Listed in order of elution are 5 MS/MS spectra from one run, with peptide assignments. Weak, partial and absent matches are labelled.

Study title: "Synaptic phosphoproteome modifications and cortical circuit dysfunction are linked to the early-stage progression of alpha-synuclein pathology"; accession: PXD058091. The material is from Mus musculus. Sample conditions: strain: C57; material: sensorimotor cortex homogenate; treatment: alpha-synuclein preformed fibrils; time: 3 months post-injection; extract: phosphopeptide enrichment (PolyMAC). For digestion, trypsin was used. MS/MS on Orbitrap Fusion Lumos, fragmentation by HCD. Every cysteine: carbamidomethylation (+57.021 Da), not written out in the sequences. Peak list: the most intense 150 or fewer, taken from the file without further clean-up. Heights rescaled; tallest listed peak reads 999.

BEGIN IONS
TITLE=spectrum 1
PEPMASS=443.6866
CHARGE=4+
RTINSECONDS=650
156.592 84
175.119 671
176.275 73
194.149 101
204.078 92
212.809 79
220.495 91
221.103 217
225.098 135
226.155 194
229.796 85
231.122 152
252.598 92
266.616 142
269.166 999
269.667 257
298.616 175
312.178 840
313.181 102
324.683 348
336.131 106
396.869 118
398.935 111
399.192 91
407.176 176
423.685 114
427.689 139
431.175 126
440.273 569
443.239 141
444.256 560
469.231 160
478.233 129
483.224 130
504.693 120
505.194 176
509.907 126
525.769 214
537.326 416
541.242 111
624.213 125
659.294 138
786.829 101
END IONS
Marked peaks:
- 269.17: y4^2
- 312.18: y2
- 175.12: y1
- 440.27: y3
- 537.33: y4
- 324.68: y5-H2O^2
- 269.67: y4^2 isotope
- 221.10: b2-CH4SO
- 525.77: y9-H3PO4^2
- 226.16: internal-PK
- 469.23: y8-H3PO4^2
- 427.69: prec-CH4SO^4
- 225.10: internal-SH
- 624.21: b5
- 504.69: b9-H3PO4^2
- 336.13: b3-CH4SO
- 313.18: y2 isotope
- 156.59: y2^2
ID: M(+15.99)HDSHLSS(+79.97)DEPKHR
Confidence: 50%
Other possibilities: M(+15.99)HDSHLS(+79.97)SDEPKHR, probability 45%
The site of the modification is ambiguous.
Neutral mass: 1770.717 Da

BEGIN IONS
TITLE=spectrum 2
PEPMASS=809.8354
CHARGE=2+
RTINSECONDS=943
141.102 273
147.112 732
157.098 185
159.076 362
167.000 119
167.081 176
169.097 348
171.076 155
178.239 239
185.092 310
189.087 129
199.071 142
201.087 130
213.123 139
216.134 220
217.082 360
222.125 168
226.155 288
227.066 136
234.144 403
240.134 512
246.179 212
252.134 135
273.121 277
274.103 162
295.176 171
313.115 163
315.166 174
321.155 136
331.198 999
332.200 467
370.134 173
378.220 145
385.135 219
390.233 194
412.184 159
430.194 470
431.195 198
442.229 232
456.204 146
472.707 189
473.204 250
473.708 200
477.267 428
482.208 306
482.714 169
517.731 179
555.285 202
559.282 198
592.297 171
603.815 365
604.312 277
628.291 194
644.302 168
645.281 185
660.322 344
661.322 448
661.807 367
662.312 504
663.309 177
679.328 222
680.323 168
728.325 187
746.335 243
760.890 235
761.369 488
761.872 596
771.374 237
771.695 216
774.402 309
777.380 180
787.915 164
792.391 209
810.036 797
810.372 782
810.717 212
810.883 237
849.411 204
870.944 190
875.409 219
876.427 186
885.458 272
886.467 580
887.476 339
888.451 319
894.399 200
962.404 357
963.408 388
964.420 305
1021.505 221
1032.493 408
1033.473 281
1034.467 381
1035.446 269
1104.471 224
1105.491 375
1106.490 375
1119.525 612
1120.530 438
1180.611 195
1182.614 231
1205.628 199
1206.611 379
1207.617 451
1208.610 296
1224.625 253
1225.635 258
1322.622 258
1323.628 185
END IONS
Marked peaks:
- 147.11: y1
- 1119.53: y12-H3PO4
- 661.32: y7-H3PO4
- 1120.53: y12-H3PO4 isotope
- 477.27: y5
- 1032.49: y11-H3PO4
- 159.08: b2
- 888.45: y9-H3PO4
- 774.40: y8-H3PO4
- 273.12: b3
- 385.14: b4-NH3
- 246.18: y2
- 390.23: y4
- 592.30: y6
ID: TGNESGSNLS(+79.97)DSGSVK
Confidence: 85%
Other possibilities: TGNESGS(+79.97)NLSDSGSVK, probability 10%
The site of the modification is ambiguous.
Calculated mass: 1617.6519 Da; Precursor mass error: +2.7 ppm; Matched intensity: 17%; Neutral mass: 1617.656 Da

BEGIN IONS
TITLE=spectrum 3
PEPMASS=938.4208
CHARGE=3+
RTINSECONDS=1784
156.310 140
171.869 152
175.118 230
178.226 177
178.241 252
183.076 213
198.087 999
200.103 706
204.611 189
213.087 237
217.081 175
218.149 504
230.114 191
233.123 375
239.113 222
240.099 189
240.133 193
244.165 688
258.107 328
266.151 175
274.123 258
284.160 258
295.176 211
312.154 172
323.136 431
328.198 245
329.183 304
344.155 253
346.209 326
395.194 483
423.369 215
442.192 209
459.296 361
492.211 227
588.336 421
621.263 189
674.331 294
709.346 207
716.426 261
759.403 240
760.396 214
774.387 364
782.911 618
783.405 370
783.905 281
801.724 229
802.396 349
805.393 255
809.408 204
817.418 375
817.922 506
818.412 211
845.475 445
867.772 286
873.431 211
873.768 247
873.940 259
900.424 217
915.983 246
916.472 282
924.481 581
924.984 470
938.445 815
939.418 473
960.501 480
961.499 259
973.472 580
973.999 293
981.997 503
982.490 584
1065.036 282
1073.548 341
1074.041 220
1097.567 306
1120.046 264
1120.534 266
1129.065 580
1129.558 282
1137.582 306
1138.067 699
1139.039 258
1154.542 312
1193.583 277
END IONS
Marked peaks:
- 198.09: b3-H2O
- 782.91: y13^2
- 982.49: y17-H3PO4^2 isotope
- 924.48: y16-H3PO4^2
- 973.47: y16^2
- 817.92: y14-H3PO4^2 isotope
- 218.15: y2
- 982.00: y17-H3PO4^2
- 960.50: y8
- 924.98: y16-H3PO4^2 isotope
- 845.48: y7
- 588.34: y5
- 817.42: y14-H3PO4^2
- 774.39: y13-NH3^2
- 459.30: y4
- 346.21: y3
- 1097.57: y9
- 329.18: y3-NH3
- 716.43: y6
- 961.50: y8 isotope
- 344.16: b4
- 328.20: y3-H2O
ID: GSAQES(+79.97)LDTIS(+79.97)PKNQHDEKELQAK
Confidence: 90%
Other possibilities: GS(+79.97)AQESLDTIS(+79.97)PKNQHDEKELQAK, probability 5%
The site of the modification is ambiguous.
Calculated mass: 2812.2318 Da; Precursor mass error: +3.1 ppm; Matched intensity: 35%; Neutral mass: 2812.241 Da

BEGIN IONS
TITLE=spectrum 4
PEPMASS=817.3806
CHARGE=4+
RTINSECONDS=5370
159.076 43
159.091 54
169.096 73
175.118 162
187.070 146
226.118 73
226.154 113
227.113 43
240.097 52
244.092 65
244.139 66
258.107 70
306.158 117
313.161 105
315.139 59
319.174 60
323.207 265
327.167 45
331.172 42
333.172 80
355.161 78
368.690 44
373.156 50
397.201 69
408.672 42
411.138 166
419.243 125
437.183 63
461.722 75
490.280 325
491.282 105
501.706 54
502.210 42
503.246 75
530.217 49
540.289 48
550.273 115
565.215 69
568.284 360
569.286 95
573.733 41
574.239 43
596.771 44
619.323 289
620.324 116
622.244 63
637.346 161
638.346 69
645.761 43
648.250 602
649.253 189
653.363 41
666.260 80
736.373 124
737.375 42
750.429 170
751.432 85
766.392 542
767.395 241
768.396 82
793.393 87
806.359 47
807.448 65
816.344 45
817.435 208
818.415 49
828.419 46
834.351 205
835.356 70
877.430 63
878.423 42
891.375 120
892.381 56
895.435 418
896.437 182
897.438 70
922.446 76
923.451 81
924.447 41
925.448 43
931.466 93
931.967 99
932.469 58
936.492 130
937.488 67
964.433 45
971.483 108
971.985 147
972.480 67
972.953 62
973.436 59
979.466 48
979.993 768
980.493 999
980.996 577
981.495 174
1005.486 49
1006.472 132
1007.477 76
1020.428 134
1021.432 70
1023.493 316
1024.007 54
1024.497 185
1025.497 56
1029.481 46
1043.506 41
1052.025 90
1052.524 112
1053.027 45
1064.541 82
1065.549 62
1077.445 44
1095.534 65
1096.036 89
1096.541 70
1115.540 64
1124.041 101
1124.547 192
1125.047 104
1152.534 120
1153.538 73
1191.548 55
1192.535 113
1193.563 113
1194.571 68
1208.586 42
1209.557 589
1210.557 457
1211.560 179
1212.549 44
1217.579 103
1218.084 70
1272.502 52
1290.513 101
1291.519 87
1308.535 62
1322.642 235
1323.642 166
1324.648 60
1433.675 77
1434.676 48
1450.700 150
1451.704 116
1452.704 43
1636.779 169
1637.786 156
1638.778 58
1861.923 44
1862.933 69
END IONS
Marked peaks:
- 980.49: y16^2 isotope
- 979.99: y16^2
- 648.25: b6-H2O
- 1209.56: y10
- 981.00: y16^2 2nd isotope
- 766.39: y6
- 1210.56: y10 isotope
- 895.44: y7
- 568.28: b6-H3PO4
- 490.28: y4
- 1023.49: y8
- 619.32: y5
- 323.21: internal-PPK
- 767.40: y6 isotope
- 1322.64: y11
- 834.35: b8
- 1124.55: y20^2 isotope
- 649.25: b6-H2O isotope
- 1024.50: y8 isotope
- 896.44: y7 isotope
- 1211.56: y10 2nd isotope
- 981.50: y16^2 3rd isotope
- 750.43: internal-PPKWQI
- 1636.78: y13
- 1323.64: y11 isotope
- 411.14: b3
- 175.12: y1
- 637.35: internal-PPKWQ
- 1637.79: y13 isotope
- 1450.70: y12
- 971.99: y16-NH3^2 isotope
- 187.07: internal-GE
- 1006.47: y8-NH3
- 419.24: y3
- 736.37: b8-H3PO4
- 1152.53: y9
- 891.38: b9
- 306.16: y2
- 1451.70: y12 isotope
- 620.32: y5 isotope
- 1192.54: y10-NH3
- 226.15: internal-PK
- 1052.52: y18^2 isotope
- 971.48: y16-NH3^2
- 313.16: b3-H3PO4
- 491.28: y4 isotope
- 1125.05: y20^2 2nd isotope
- 1290.51: b14-H2O
- 1124.04: y20^2
- 931.97: y15^2 isotope
- 569.29: b6-H3PO4 isotope
- 931.47: y15^2
- 1052.03: y18^2
- 1096.04: y19^2 isotope
- 1291.52: b14-H2O isotope
- 793.39: b9-H3PO4
- 751.43: internal-PPKWQI isotope
- 768.40: y6 2nd isotope
- 923.45: b10-H3PO4 isotope
- 666.26: b6
- 333.17: b7-H3PO4^2
- 355.16: internal-PAGE
- 1433.68: y12-NH3
- 1007.48: y8-NH3 isotope
- 922.45: b10-H3PO4
- 461.72: b10-H3PO4^2
- 503.25: y8-H2O^2
- 169.10: internal-PA
- 1153.54: y9 isotope
- 226.12: internal-PAG
- 835.36: b8 isotope
- 258.11: internal-EQ
- 897.44: y7 2nd isotope
- 1096.54: y19^2 2nd isotope
- 397.20: b9-H3PO4^2
- 565.22: b5
- 638.35: internal-PPKWQ isotope
- 1862.93: y15 isotope
- 972.48: y16-NH3^2 2nd isotope
- 244.14: b2
- 1095.53: y19^2
- 244.09: internal-GEG
- 1115.54: y20-NH3^2
- 877.43: y7-H2O
- 437.18: b9-H2O^2
- 1324.65: y11 2nd isotope
- 1638.78: y13 2nd isotope
- 932.47: y15^2 2nd isotope
- 1025.50: y8 2nd isotope
- 892.38: b9 isotope
- 1191.55: y10-H2O
- 159.09: imm W
- 501.71: b10-H2O^2
- 240.10: internal-EQ-H2O
- 373.16: b7-H2O^2
- 1005.49: y8-H2O
- 530.22: b11-H2O^2
- 979.47: b11-H3PO4
- 540.29: internal-PKWQ
- 1434.68: y12-NH3 isotope
- 806.36: a8
- 1029.48: b20^2
- 327.17: internal-GTPA
- 1053.03: y18^2 2nd isotope
- 1861.92: y15
- 368.69: b8-H3PO4^2
- 1077.45: b11
- 596.77: y10-NH3^2
- 227.11: b2-NH3
- 574.24: b12-H2O^2 isotope
- 925.45: b10-H3PO4 3rd isotope
- 159.08: internal-GT
- 645.76: b14-H2O^2
- 1452.70: y12 2nd isotope
- 737.38: b8-H3PO4 isotope
- 502.21: b10-H2O^2 isotope
- 408.67: b8-H2O^2
- 1043.51: y18-NH3^2
- 573.73: b12-H2O^2
- 924.45: b10-H3PO4 2nd isotope
ID: SRS(+79.97)PGTPAGEGSGSPPKWQIGEQEFEALMR
Confidence: 85%
Other possibilities: SRSPGT(+79.97)PAGEGSGSPPKWQIGEQEFEALMR, probability 10%
The site of the modification is ambiguous.
Calculated mass: 3265.4863 Da; Precursor mass error: +2.1 ppm; Matched intensity: 88%; Neutral mass: 3265.493 Da

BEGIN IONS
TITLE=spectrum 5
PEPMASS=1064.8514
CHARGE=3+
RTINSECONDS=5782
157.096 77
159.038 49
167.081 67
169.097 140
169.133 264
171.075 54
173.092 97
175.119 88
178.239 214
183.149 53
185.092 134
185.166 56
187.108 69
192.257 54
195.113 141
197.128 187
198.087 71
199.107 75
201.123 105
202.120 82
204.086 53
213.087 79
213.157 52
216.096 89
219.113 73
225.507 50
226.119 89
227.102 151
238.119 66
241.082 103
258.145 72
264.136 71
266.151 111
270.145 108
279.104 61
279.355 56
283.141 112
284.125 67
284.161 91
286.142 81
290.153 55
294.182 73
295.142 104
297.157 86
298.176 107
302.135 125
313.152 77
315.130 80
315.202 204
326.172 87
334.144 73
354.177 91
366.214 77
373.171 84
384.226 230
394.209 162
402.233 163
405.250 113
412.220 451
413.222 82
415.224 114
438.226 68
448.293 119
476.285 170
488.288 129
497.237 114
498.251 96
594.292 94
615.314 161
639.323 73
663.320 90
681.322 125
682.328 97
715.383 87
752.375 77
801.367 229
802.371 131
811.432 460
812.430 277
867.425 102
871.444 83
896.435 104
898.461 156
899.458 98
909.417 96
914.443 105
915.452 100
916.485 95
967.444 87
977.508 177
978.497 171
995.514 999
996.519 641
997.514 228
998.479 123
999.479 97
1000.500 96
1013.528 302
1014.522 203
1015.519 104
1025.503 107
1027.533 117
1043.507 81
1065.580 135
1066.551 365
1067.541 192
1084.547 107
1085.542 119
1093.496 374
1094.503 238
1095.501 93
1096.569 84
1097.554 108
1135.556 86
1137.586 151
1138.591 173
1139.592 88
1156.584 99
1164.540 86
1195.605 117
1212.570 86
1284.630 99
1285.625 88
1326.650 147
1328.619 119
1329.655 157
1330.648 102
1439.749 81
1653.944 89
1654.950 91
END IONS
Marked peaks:
- 995.51: y11-H3PO4
- 996.52: y11-H3PO4 isotope
- 811.43: y9-H3PO4
- 412.22: b5
- 1093.50: y11
- 1066.55: y12-H3PO4
- 812.43: y9-H3PO4 isotope
- 1094.50: y11 isotope
- 384.23: y4-H2O
- 315.20: y3
- 1138.59: y13-H3PO4 isotope
- 402.23: y4
- 394.21: b5-H2O
- 898.46: y10-H3PO4
- 1137.59: y13-H3PO4
- 302.14: internal-SVD
- 1085.54: y23-H3PO4^2
- 266.15: internal-SPV-H2O
- 1097.55: b12
- 298.18: y3-NH3
- 201.12: y2-NH3
- 295.14: b4-H2O
- 899.46: y10-H3PO4 isotope
- 909.42: y9
- 1095.50: y11 2nd isotope
- 284.16: internal-SPV
- 216.10: b3
- 1139.59: y13-H3PO4 2nd isotope
- 326.17: internal-VPE
- 1212.57: b13
- 1164.54: y12
- 373.17: internal-SVDA
- 413.22: b5 isotope
- 286.14: internal-VDA
- 313.15: b4
- 294.18: internal-PVP
- 198.09: b3-H2O
- 284.13: internal-SVD-H2O
- 290.15: internal-AFA
ID: GASPVPESSLTADLLSVDAFAAPSPAS(+79.97)TASPAK
Confidence: 50%
Other possibilities: GASPVPESSLTADLLSVDAFAAPSPAST(+79.97)ASPAK, probability 30%; GASPVPESSLTADLLSVDAFAAPSPASTAS(+79.97)PAK, probability 10%
The site of the modification is ambiguous.
Neutral mass: 3191.532 Da